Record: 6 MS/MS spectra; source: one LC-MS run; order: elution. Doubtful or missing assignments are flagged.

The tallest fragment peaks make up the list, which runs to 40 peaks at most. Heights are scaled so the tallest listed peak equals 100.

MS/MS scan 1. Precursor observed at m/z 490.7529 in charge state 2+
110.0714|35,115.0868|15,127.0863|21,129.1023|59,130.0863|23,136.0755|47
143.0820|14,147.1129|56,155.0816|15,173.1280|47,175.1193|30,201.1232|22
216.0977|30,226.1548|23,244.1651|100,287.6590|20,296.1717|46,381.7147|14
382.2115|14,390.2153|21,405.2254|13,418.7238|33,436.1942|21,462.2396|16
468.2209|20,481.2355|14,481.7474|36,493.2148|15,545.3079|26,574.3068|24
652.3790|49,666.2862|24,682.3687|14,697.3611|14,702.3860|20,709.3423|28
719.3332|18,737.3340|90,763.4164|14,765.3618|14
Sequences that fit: {"GSGPHGPFPK": "99%"}
Modified residues: none; Calculated mass: 979.4876 Da; Mass error: +3.8 ppm; Share of listed intensity explained: 55%; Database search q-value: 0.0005; From protein: Polypeptide N-acetylgalactosaminyltransferase 11 (Galnt11, Q6P6V1); Protein positions: 44-53; Organism: Rattus norvegicus; Measured neutral mass: 979.491 Da
Ions assigned:
- Imm-H, 110.0714
- int(GP-CO), 127.0863
- y1-H2O, 129.1023
- y1-NH3, 130.0863
- y1, 147.1129
- int(GP), 155.0816
- y2-H2O, 226.1548
- y2, 244.1651
- y7++, 390.2153
- y8++, 418.7238
- b5, 436.1942
- y9++, 462.2396
- precursor-H2O++, 481.7474
- b6, 493.2148
- y5, 545.3079
- y6, 682.3687
- a8, 709.3423
- b8, 737.3340

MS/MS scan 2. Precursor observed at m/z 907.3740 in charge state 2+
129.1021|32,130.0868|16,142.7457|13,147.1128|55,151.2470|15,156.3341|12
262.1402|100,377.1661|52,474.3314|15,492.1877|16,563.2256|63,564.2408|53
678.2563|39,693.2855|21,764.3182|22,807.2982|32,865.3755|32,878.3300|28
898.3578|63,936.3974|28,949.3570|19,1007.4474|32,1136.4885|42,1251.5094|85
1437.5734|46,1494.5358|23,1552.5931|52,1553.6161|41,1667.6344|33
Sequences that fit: {"YREDEATAAEDADDDK": "99%"}
Modified residues: none; Calculated mass: 1812.7286 Da; Mass error: +2.7 ppm; Share of listed intensity explained: 89%; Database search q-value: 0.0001; From protein: Beta-catenin-like protein 1 (Ctnnbl1, Q4V8K2); Protein positions: 41-56; Organism: Rattus norvegicus; Measured neutral mass: 1812.733 Da
Ions assigned:
- y1-H2O, 129.1021
- y1-NH3, 130.0868
- y1, 147.1128
- y2, 262.1402
- y3, 377.1661
- y4, 492.1877
- y5, 563.2256
- b4, 564.2408
- y6, 678.2563
- b5, 693.2855
- b6, 764.3182
- y7, 807.2982
- b7, 865.3755
- y8, 878.3300
- precursor-H2O++, 898.3578
- b8, 936.3974
- y9, 949.3570
- b9, 1007.4474
- b10, 1136.4885
- b11, 1251.5094
- b13, 1437.5734
- b14, 1552.5931
- b15, 1667.6344

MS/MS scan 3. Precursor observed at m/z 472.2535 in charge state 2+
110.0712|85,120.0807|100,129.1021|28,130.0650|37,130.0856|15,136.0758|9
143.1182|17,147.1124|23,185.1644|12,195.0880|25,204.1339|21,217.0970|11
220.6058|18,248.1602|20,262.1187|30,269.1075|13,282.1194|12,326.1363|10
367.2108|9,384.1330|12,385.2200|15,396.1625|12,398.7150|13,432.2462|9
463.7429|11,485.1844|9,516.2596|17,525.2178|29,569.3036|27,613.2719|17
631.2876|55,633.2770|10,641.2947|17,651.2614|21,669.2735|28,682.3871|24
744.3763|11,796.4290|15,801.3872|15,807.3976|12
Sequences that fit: {"FNLHEVGK": "99%"}
Modified residues: none; Calculated mass: 942.4923 Da; Mass error: +0.1 ppm; Share of listed intensity explained: 46%; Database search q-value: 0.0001; From protein: Glyoxalase domain containing 5 (Glod5, D3Z9B0); Protein positions: 69-76; Organism: Rattus norvegicus; Measured neutral mass: 942.492 Da
Ions assigned:
- Imm-H, 110.0712
- Imm-F, 120.0807
- y1-H2O, 129.1021
- y1-NH3, 130.0856
- y1, 147.1124
- y2, 204.1339
- b2, 262.1187
- y7++, 398.7150
- y4, 432.2462
- precursor-NH3++, 463.7429
- y5, 569.3036
- y6, 682.3871
- y7, 796.4290

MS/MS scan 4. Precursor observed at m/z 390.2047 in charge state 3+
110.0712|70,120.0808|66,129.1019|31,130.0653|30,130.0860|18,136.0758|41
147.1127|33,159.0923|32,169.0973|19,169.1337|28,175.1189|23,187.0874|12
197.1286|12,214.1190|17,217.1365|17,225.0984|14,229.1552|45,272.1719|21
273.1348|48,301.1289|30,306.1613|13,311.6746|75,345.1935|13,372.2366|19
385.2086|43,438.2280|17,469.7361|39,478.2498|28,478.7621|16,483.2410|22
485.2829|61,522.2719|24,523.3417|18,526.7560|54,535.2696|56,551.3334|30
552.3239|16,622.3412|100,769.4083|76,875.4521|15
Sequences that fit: {"VNWFHVNPR": "99%"}
Modified residues: none; Calculated mass: 1167.5938 Da; Mass error: -1.3 ppm; Share of listed intensity explained: 62%; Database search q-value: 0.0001; From protein: Beta-mannosidase (Manba, Q4FZV0); Protein positions: 464-472; Organism: Rattus norvegicus; Measured neutral mass: 1167.592 Da
Ions assigned:
- Imm-H, 110.0712
- Imm-F, 120.0808
- Imm-W, 159.0923
- y1, 175.1189
- b2, 214.1190
- y2, 272.1719
- int(NW-CO), 273.1348
- int(NW), 301.1289
- y5++, 311.6746
- y6++, 385.2086
- y7-NH3++, 469.7361
- y7++, 478.2498
- y4, 485.2829
- y8-NH3++, 526.7560
- y8++, 535.2696
- y5, 622.3412
- y6, 769.4083

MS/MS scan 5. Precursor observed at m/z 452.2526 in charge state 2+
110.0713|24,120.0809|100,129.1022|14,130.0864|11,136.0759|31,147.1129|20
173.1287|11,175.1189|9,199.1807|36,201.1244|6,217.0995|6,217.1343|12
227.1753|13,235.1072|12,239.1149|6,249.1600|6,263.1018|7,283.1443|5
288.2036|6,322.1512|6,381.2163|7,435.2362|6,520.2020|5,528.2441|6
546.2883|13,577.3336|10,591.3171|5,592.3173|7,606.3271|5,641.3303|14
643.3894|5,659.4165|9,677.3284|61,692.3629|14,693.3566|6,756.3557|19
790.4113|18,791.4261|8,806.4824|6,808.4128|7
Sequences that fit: {"LLMEELR": "50%", "ILMEEIR": "50%"}
Measured neutral mass: 902.491 Da
Ions assigned for the first candidate:
- y1, 175.1189
- a2, 199.1807
- b2, 227.1753
- y2, 288.2036
- y4, 546.2883
- y5, 677.3284
- y6, 790.4113

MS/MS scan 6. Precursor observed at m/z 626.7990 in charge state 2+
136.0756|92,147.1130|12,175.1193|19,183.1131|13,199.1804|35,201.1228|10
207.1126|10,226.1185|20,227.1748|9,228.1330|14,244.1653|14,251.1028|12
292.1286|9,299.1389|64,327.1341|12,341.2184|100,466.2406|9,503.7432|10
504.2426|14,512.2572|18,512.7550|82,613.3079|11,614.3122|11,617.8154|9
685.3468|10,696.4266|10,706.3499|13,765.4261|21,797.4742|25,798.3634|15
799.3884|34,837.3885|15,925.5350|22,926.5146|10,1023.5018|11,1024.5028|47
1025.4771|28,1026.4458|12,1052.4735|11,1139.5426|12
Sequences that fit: {"LSSQMAEDMLK": "90%"}
Modified residues: none; Calculated mass: 1251.5839 Da; Mass error: -0.4 ppm; Share of listed intensity explained: 8%; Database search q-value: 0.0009; From protein: Glycine C-acetyltransferase (Gcat, A0A0G2K2Q2); Protein positions: 355-365; Organism: Rattus norvegicus; Measured neutral mass: 1251.583 Da
Ions assigned:
- y1, 147.1130
- b2-H2O, 183.1131
- b2, 201.1228
- y6, 706.3499
- y7, 837.3885
- y9, 1052.4735
Apparently also in the isolation window: YYQTIEIPPK (2+, m/z 626.34): y2 244.1653, b2 327.1341, y3 341.2184, y6 696.4266, y7 797.4742, b6 798.3634, y8 925.5350

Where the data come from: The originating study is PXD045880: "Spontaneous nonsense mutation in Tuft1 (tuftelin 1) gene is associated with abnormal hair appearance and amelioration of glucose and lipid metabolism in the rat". Sample species: Rattus norvegicus. Liver powder solubilised in 1% SDS, reduced with TCEP, alkylated with MMTS, SP4 cleanup, Lys-C/trypsin digestion, C18 desalting; 50 cm C18 nanoLC, 120 min gradient, Orbitrap Exploris 480 DDA with FAIMS (-40/-60 V). Experimental condition: strain: BXH6 recombinant inbred; material: liver; genotype: Tuft1 nonsense mutant. The enzyme used for digestion was trypsin. Setup: Orbitrap Exploris 480, HCD.